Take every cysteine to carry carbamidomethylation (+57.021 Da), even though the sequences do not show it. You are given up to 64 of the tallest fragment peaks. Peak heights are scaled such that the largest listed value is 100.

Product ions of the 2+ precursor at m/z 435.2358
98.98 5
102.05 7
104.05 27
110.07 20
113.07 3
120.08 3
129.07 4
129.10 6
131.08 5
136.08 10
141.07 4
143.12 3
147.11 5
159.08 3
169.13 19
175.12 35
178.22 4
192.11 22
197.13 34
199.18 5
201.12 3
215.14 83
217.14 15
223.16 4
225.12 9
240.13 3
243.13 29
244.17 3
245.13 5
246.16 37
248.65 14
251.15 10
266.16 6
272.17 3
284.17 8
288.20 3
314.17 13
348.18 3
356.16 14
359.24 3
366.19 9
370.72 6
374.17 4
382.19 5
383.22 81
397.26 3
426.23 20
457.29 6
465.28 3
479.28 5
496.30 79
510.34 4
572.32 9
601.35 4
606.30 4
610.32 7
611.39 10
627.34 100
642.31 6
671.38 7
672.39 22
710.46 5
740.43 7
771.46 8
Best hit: ELMLHAR
Match confidence: high
Other possibilities: none
Modifications: none | Formula: C37H64N12O10S | Mass error: -2.1 ppm | Intensity explained: 72% | Backbone bonds with an ion: 6 of 6 | Observed mass: 868.457 Da | Order taken from the database: none
Marked peaks: 175.12: y1 | 246.16: y2 | 383.22: y3 | 496.30: y4 | 248.65: y4++ | 627.34: y5 | 314.17: y5++ | 740.43: y6 | 370.72: y6++ | 243.13: b2 | 374.17: b3 | 348.18: b6++ | 366.19: y3-NH3 | 479.28: y4-NH3 | 610.32: y5-NH3 | 225.12: b2-H2O | 356.16: b3-H2O | 606.30: b5-H2O | 102.05: a1 | 215.14: a2 | 426.23: precursor-H2O++ | 217.14: int. LM-CO | 223.16: int. LH-CO | 245.13: int. LM | 251.15: int. LH | 382.19: int. MLH | 104.05: imm(M) | 110.07: imm(H)

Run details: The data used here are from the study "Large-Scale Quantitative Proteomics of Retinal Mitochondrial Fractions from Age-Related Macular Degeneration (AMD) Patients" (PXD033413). Species: Homo sapiens. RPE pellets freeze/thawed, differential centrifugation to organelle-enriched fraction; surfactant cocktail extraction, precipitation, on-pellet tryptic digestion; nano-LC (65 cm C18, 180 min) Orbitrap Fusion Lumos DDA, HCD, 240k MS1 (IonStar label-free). Sample details: material: retinal pigment epithelium, organelle-enriched fraction; clinical group: no AMD (Minnesota Grading System stage 1). Digestion enzyme: trypsin. Mass spectrometer: Orbitrap Fusion Lumos.